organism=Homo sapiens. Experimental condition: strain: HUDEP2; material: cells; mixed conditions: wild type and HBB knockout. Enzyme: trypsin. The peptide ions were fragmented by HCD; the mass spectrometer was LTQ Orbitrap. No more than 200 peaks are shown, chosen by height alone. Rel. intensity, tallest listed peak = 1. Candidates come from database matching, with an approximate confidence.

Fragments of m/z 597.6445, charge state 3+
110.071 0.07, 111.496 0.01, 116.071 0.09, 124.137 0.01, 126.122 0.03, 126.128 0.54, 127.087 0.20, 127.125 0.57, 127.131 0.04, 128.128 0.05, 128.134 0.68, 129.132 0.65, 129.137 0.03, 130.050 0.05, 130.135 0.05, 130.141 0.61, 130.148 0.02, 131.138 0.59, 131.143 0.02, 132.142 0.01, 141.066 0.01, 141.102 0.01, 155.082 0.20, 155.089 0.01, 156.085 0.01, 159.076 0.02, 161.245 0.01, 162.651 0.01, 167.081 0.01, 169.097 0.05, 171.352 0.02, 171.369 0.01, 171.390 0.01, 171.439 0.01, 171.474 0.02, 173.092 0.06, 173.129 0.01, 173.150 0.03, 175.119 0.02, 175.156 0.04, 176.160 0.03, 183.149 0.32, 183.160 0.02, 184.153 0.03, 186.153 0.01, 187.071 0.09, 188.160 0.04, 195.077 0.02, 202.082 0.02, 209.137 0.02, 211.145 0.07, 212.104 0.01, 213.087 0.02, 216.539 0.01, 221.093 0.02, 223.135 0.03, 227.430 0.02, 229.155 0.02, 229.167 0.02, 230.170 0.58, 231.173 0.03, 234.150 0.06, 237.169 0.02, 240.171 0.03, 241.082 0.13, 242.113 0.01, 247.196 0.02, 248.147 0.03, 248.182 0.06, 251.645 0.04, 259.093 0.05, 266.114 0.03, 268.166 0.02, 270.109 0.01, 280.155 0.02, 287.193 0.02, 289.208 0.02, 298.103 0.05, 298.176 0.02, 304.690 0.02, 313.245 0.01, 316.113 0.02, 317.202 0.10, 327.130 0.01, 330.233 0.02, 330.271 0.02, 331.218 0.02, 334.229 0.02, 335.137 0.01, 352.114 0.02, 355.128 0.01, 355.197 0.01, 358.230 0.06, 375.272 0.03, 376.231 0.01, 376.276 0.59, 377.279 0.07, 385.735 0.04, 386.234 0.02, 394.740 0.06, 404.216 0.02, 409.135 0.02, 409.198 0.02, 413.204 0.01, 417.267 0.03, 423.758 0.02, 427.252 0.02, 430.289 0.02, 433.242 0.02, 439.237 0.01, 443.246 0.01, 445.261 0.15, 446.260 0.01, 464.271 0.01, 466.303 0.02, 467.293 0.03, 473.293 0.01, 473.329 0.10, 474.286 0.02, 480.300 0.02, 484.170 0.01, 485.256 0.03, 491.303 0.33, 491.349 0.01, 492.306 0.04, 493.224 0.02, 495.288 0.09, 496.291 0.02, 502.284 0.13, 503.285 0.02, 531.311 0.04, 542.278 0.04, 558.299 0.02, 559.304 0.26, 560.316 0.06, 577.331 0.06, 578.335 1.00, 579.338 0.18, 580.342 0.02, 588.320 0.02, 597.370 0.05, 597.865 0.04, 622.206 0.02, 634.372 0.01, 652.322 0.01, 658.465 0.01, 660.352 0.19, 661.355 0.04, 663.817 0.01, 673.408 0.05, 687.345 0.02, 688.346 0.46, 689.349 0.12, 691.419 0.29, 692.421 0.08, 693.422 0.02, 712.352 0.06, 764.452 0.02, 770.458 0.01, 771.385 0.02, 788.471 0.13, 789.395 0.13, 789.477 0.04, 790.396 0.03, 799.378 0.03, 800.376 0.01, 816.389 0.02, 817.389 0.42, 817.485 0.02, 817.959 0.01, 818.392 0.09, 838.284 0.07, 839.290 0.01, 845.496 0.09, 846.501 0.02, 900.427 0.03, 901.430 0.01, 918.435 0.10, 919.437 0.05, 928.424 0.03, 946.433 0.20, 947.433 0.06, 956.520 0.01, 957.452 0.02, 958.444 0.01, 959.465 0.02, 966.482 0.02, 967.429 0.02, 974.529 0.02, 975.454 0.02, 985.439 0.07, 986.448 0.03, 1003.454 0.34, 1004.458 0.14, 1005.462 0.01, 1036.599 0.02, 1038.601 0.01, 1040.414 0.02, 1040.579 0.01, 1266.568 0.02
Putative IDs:
- (+229.16)-SQGGEEEGPLSDK(+229.16) - confident
Molecular formula: C69[13C]8H125N17[15N]2O29
Monoisotopic mass: 1789.9100 Da
Mass error: +1.0 ppm
Intensity explained: 82%
Backbone bonds with an ion: 12 of 12
Protein: Repressor of RNA polymerase III transcription MAF1 homolog (MAF1, Q9H063)
Residues: 75-87
Order not fixed by the main ion series: none
Fragment annotation:
126.122  reporter ion
126.128  reporter ion
127.087  int GP-CO
127.125  reporter ion
127.131  reporter ion
128.128  reporter ion
128.134  reporter ion
129.132  reporter ion
129.137  reporter ion
130.135  reporter ion
130.141  reporter ion
130.148  reporter ion
131.138  reporter ion
131.143  reporter ion
132.142  reporter ion isotope
155.082  int GP
156.085  int GP isotope
159.076  int GE-CO
183.149  int PL-CO
184.153  int PL-CO isotope
187.071  int GE
211.145  int PL
230.170  whole tag
231.173  whole tag isotope
241.082  int EE-H2O
259.093  int EE
268.166  int GPL
289.208  a(1)
298.103  int GEE-H2O
298.176  int PLS
316.113  int GEE
317.202  b(1)
355.197  int GPLS
376.276  y(1)
377.279  y(1) isotope
385.735  y(5)-H2O^2
386.234  y(5)-H2O^2 isotope
394.740  y(5)^2
413.204  int PLSD
417.267  a(2)
427.252  b(2)-H2O
445.261  b(2)
446.260  b(2) isotope
473.293  y(2)-H2O
474.286  a(3)
485.256  b(3)-NH3
491.303  y(2)
492.306  y(2) isotope
502.284  b(3)
503.285  b(3) isotope
531.311  a(4)
542.278  b(4)-NH3
559.304  b(4)
578.335  y(3)
579.338  y(3) isotope
580.342  y(3) 2nd isotope
660.352  a(5)
661.355  a(5) isotope
673.408  y(4)-H2O
688.346  b(5)
689.349  b(5) isotope
691.419  y(4)
692.421  y(4) isotope
693.422  y(4) 2nd isotope
770.458  y(5)-H2O
788.471  y(5)
789.395  a(6)
789.477  y(5) isotope
790.396  a(6) isotope
799.378  b(6)-H2O
800.376  b(6)-H2O isotope
817.389  b(6)
818.392  b(6) isotope
845.496  y(6)
846.501  y(6) isotope
918.435  a(7)
919.437  a(7) isotope
928.424  b(7)-H2O
946.433  b(7)
947.433  b(7) isotope
956.520  y(7)-H2O
974.529  y(7)
975.454  a(8)
985.439  b(8)-H2O
986.448  b(8)-H2O isotope
1003.454  b(8)
1004.458  b(8) isotope
1005.462  b(8) 2nd isotope